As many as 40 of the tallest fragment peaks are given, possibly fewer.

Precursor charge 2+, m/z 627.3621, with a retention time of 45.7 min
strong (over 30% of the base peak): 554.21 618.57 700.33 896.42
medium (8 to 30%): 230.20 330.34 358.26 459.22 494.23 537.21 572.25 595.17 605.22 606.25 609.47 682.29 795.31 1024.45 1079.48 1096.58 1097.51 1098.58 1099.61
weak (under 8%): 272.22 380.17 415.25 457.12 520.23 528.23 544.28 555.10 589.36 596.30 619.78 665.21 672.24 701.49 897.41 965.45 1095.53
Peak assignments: 457.12: y4 | 554.21: y5 +P | 682.29: y6 +Q | 795.31: y7 +I | 896.42: y8 +T | 358.26: b1 +[TMT6plex]-Q | 459.22: b2 +T | 572.25: b3 +I | 700.33: b4 +Q | 965.45: b7 +PPA | 1079.48: b8 +N | 537.21: y5-17 | 665.21: y6-17 | 544.28: a3 | 672.24: a4 | 618.57: parent-18^2 | 701.49: b4+i | 897.41: y8+i
Best hit: [TMT6plex]-QTIQPPANR [very strong]
Mods: a TMT 6/10/11-plex tag on the N-terminus; Elemental formula: C51[13C]4H93N16[15N]O16; Theoretical neutral mass: 1252.7091 Da; Precursor mass error: +0.5 ppm; Explained intensity: 69%; Bond coverage: 7 of 8; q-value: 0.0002; Stretches of unproven order: P6-A7

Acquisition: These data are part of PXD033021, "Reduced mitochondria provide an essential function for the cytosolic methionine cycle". The sample analysed here came from Paratrimastix pyriformis. Sample details: material: cells; tmt channels: differential centrifugation subcellular fractions (LOPIT). Protein digestion was performed with trypsin. Precursors were fragmented using CID; instrument: Orbitrap Fusion. MS2 resolution: low (0.5 m/z tolerance).